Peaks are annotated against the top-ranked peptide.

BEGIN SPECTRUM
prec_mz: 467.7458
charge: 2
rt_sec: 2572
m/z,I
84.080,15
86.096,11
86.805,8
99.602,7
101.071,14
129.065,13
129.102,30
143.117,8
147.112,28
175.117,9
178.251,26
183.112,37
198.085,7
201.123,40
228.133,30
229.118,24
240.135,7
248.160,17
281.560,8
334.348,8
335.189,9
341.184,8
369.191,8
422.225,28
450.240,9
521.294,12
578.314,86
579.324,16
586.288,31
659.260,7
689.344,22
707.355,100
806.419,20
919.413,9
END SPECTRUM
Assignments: y1 = 147.112; y2 = 248.160; y3 = 335.189; y4 = 422.225; y5 = 521.294; y6 = 578.314; y7 = 707.355; y8 = 806.419; b2 = 129.065; b3 = 228.133; y1-H2O = 129.102; y7-H2O = 689.344; a2 = 101.071; VE-CO internal = 201.123; VE internal = 229.118; imm(K-NH3) = 84.080
Plausible peptides:
#1 GAVEGVSSTK (99%)
Elemental formula: C38H67N11O16 | Calculated monoisotopic mass: 933.4767 Da | Error: +0.3 ppm | Bonds covered: 8 of 9 | Measured neutral mass: 933.477 Da

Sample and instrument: Conditions of this sample: organism: Saccharomyces cerevisiae. Proteins were digested with trypsin. Fragmentation by HCD.